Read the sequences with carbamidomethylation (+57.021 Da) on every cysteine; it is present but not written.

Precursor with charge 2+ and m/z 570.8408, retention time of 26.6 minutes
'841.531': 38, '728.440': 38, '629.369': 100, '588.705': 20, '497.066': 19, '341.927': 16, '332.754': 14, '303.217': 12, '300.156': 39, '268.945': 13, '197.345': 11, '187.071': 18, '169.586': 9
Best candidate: GELLVGTPAKR, confident
PTMs: none
Elemental formula: C50H89N15O15
Calculated mass: 1139.6663 Da
Cleavages seen: 5 of 10
Order not shown by the fragments: G1-E2, G6-A9, K10-R11
What each peak is: 187.071 -> b2, 300.156 -> b3, 303.217 -> y2, 629.369 -> y6, 728.440 -> y7, 841.531 -> y8

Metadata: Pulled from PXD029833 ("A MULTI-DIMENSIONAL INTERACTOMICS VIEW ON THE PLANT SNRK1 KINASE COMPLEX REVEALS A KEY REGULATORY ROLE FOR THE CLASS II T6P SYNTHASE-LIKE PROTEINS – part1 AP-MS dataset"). Sample source (organism): Arabidopsis thaliana. Proteolysis: trypsin.